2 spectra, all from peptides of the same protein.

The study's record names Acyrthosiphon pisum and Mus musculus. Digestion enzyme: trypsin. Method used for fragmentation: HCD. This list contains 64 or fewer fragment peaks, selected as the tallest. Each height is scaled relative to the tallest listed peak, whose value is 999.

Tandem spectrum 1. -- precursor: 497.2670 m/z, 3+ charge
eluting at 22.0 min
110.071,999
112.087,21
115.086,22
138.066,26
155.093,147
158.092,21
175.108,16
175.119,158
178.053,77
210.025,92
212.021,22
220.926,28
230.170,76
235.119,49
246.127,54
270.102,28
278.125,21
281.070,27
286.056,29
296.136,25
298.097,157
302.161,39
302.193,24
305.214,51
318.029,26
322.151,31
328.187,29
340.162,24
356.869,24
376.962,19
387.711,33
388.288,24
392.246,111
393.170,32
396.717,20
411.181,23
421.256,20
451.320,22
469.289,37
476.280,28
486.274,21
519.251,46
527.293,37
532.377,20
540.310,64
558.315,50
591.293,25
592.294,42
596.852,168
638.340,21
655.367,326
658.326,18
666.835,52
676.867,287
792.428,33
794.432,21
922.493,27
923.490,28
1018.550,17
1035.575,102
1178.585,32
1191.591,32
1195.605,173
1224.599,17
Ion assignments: {"immonium H": 110.071, "y(8)++": 676.867, "y(7)++": 596.852, "y(1)+": 175.119, "b(2)+": 298.097, "y(6)++": 540.310, "tag ion": 305.214, "y(4)+": 519.251, "b(3)-H2O+": 393.170, "a(2)+": 270.102, "y(5)++": 476.280, "b(3)+": 411.181, "immonium R-NH3": 112.087, "b(5)++": 486.274, "y(1)-NH3+": 158.092}
Best candidate: HC[Carbamidomethyl]IQK[TMTpro]SQER (prob. 0.99)

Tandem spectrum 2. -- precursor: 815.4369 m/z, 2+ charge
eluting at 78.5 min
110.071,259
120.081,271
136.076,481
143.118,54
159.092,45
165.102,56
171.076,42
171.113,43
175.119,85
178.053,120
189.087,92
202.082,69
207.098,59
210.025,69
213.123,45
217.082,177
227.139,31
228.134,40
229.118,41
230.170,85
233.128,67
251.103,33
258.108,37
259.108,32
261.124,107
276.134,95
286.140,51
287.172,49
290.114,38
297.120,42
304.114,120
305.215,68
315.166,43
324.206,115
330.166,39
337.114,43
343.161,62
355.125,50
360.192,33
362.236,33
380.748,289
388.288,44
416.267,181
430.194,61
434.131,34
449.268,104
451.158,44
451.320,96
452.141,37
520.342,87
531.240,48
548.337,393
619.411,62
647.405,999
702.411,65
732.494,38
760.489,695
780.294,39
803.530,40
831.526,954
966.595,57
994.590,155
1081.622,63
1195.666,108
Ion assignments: {"b(4)+": 647.405, "b(6)+": 831.526, "b(5)+": 760.489, "immonium Y": 136.076, "b(3)+": 548.337, "DT internal": 217.082, "b(7)+": 994.590, "y(3)-H2O+": 304.114, "b(10)+": 1195.666, "b(2)+": 449.268, "y(2)-H2O+": 189.087, "a(3)+": 520.342, "SGG internal": 202.082, "tag ion": 305.215, "b(8)+": 1081.622, "GGLD internal": 343.161, "a(4)+": 619.411, "y(2)+": 207.098, "a(7)+": 966.595, "GL-CO internal": 143.118, "GLD internal": 286.140, "y(6)-H2O+": 531.240, "SGGL internal": 315.166, "GL internal": 171.113, "LD internal": 229.118, "a(6)+": 803.530, "GGL internal": 228.134, "LDT internal": 330.166, "a(5)+": 732.494, "YS internal": 251.103, "b(1)+": 362.236}
Best candidate: [TMTpro]-GSVVLAYSGGLDTS (prob. 0.99)

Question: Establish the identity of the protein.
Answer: Argininosuccinate synthase (Ass1, P16460, Mus musculus).

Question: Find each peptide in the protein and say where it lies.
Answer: GSVVLAYSGGLDTS (5-18), HCIQKSQER (336-344).

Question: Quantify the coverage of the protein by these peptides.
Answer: 23 of 412 amino acid residues (6%).